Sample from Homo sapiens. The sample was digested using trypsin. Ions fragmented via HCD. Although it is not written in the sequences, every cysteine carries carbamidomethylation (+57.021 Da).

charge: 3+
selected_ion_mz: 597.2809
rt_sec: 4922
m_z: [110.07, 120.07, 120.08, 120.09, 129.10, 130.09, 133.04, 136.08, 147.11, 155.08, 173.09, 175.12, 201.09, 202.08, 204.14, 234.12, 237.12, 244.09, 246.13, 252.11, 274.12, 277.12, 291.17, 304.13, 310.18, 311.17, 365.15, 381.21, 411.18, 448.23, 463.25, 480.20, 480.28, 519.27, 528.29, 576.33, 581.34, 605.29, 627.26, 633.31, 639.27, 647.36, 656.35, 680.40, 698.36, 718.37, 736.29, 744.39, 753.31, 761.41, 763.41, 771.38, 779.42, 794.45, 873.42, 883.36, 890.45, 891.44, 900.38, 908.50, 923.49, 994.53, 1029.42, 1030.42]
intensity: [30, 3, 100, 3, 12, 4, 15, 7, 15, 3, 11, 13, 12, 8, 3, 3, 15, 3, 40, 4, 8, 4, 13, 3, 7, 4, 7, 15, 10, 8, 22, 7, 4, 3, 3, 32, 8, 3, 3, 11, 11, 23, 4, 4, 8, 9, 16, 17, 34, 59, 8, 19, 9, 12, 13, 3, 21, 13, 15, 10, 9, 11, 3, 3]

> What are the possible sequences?
- CLHNNNFENALCRK: 99%

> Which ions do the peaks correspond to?
y1+ (147.11), y3+ (463.25), y4+ (576.33), y5+ (647.36), y6+ (761.41), y6++ (381.21), y7+ (890.45), y8++ (519.27), y10++ (633.31), b2+ (274.12), b3+ (411.18), b5+ (639.27), b6+ (753.31), b7+ (900.38), b8+ (1029.42), y1-H2O+ (129.10), y1-NH3+ (130.09), y6-NH3+ (744.39), y7-NH3+ (873.42), b6-NH3+ (736.29), b7-NH3+ (883.36), a1+ (133.04), a2+ (246.13), internal-EN (244.09), internal-HN (252.11), internal-FE (277.12), internal-HNNN (480.20), immonium H (110.07), immonium F (120.08), b8+ isotope (1030.42)